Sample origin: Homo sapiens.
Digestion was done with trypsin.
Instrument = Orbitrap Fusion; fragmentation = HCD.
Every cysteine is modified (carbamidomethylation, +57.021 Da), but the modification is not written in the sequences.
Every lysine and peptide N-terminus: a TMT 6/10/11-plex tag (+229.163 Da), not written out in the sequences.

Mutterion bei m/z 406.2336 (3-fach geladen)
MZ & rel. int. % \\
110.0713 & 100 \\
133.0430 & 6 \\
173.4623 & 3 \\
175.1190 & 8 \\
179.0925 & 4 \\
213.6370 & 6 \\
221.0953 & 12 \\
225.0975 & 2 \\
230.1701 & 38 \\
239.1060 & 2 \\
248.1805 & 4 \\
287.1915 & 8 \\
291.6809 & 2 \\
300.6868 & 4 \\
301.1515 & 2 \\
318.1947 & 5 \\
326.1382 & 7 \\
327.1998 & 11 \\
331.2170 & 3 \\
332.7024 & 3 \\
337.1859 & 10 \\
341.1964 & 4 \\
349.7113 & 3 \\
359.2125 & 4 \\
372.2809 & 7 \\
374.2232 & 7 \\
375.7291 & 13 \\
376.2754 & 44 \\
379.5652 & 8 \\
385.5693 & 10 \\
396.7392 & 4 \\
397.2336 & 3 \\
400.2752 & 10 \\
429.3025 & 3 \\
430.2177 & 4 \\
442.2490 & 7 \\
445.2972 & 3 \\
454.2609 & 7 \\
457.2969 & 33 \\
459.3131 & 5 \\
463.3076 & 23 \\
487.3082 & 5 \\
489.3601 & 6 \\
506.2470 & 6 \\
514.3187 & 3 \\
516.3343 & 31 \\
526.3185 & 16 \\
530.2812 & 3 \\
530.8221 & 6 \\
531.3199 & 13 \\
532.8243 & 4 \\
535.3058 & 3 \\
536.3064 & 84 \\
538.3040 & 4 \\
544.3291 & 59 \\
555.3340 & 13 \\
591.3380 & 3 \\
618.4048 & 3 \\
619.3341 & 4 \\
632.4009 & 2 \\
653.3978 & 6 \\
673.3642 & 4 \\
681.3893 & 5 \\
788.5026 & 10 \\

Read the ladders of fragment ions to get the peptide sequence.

Neutral mass 1215.679 Da (precursor m/z 406.2336, 3+).

The y series is read from the C-terminus and starts from water plus a proton (19.018):
y1 376.2754: +357.2576 = K(+229.16)
y2 536.3064: +160.0310 = C(+57.02)
y3 673.3642: +137.0578 = H
Remaining mass between the last y ion and MH+: 543.32 = an unresolved gap

From a start of one proton (1.007), the b ions read from the N-terminal end:
b1 287.1915: +286.1842 = G with the terminal +229.16
b2 400.2752: +113.0837 = L/I
b3 457.2969: +57.0217 = G
b4 544.3291: +87.0322 = S
b5 681.3893: +137.0602 = H
Step from the final b ion to the whole peptide (MH+ - H2O): 517.29 = a gap, perhaps C(+57.02) + K(+229.16)

The peptide GIGSHCK is the match, with a theoretical mass of 1215.680 Da. Telling L from I takes more than these masses.

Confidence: 99%
Ions assigned:
* 376.28 = y1 +K
* 536.31 = y2 +C
* 673.36 = y3 +H
* 337.19 = y3++
* 287.19 = b1 +G
* 400.28 = b2 +I
* 457.30 = b3 +G
* 544.33 = b4 +S
* 681.39 = b5 +H
* 341.20 = b5++
* 526.32 = b4-H2O
* 372.28 = a2
* 429.30 = a3
* 516.33 = a4
* 225.10 = internal SH
* 110.07 = immonium H
* 133.04 = immonium C(cam)
* 230.17 = whole tag